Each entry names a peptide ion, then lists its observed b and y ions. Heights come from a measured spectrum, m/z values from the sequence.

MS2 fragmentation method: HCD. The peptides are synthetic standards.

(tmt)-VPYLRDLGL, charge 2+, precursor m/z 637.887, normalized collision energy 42
m_z:132.102, rel:7, assignment:y1
m_z:189.123, rel:10, assignment:y2
m_z:329.239, rel:100, assignment:b1
m_z:417.234, rel:2, assignment:y4
m_z:426.291, rel:5, assignment:b2
m_z:429.774, rel:6, assignment:b5^2
m_z:473.771, rel:1, assignment:y8^2
m_z:487.287, rel:18, assignment:b6^2
m_z:543.829, rel:1, assignment:b7^2
m_z:572.340, rel:2, assignment:b8^2
m_z:573.336, rel:9, assignment:y5
m_z:589.355, rel:34, assignment:b3
m_z:686.420, rel:5, assignment:y6
m_z:702.439, rel:10, assignment:b4
m_z:849.483, rel:5, assignment:y7
m_z:946.536, rel:59, assignment:y8

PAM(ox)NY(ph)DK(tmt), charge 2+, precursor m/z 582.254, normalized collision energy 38
m_z:169.097, rel:60, assignment:b2
m_z:316.133, rel:34, assignment:b3
m_z:376.276, rel:100, assignment:y1
m_z:424.691, rel:19, assignment:y4^2
m_z:491.303, rel:73, assignment:y2
m_z:498.209, rel:21, assignment:y5^2
m_z:734.332, rel:47, assignment:y3
m_z:848.375, rel:73, assignment:y4
m_z:995.411, rel:6, assignment:y5

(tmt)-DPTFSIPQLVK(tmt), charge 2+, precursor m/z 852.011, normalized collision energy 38
m_z:345.197, rel:100, assignment:b1
m_z:376.276, rel:51, assignment:y1
m_z:407.273, rel:2, assignment:y5^2
m_z:442.250, rel:3, assignment:b2
m_z:475.344, rel:21, assignment:y2
m_z:543.298, rel:9, assignment:b3
m_z:588.428, rel:14, assignment:y3
m_z:690.366, rel:12, assignment:b4
m_z:716.487, rel:3, assignment:y4
m_z:777.398, rel:36, assignment:b5
m_z:813.540, rel:77, assignment:y5
m_z:890.482, rel:21, assignment:b6
m_z:926.624, rel:4, assignment:y6
m_z:1013.656, rel:5, assignment:y7
m_z:1115.593, rel:4, assignment:b8
m_z:1160.724, rel:2, assignment:y8
m_z:1228.677, rel:2, assignment:b9
m_z:1327.746, rel:1, assignment:b10
m_z:1358.824, rel:7, assignment:y10

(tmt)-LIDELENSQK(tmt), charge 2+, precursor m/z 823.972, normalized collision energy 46
m_z:343.254, rel:100, assignment:b1
m_z:376.276, rel:32, assignment:y1
m_z:456.338, rel:25, assignment:b2
m_z:504.334, rel:10, assignment:y2
m_z:571.365, rel:97, assignment:b3
m_z:591.366, rel:12, assignment:y3
m_z:700.408, rel:42, assignment:b4
m_z:705.409, rel:8, assignment:y4
m_z:813.492, rel:10, assignment:b5
m_z:834.452, rel:4, assignment:y5
m_z:942.535, rel:6, assignment:b6
m_z:947.536, rel:2, assignment:y6
m_z:1056.578, rel:3, assignment:b7
m_z:1076.578, rel:1, assignment:y7

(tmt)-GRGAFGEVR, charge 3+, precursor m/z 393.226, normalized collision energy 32
m_z:175.119, rel:36, assignment:y1
m_z:222.150, rel:10, assignment:b2^2
m_z:250.661, rel:2, assignment:b3^2
m_z:274.187, rel:78, assignment:y2
m_z:286.179, rel:2, assignment:b4^2
m_z:304.164, rel:3, assignment:y5^2
m_z:388.224, rel:23, assignment:b6^2
m_z:403.230, rel:5, assignment:y3
m_z:452.746, rel:100, assignment:b7^2
m_z:460.251, rel:44, assignment:y4
m_z:502.280, rel:13, assignment:b8^2
m_z:607.320, rel:19, assignment:y5
m_z:678.357, rel:3, assignment:y6
m_z:735.378, rel:10, assignment:y7
m_z:904.484, rel:3, assignment:b7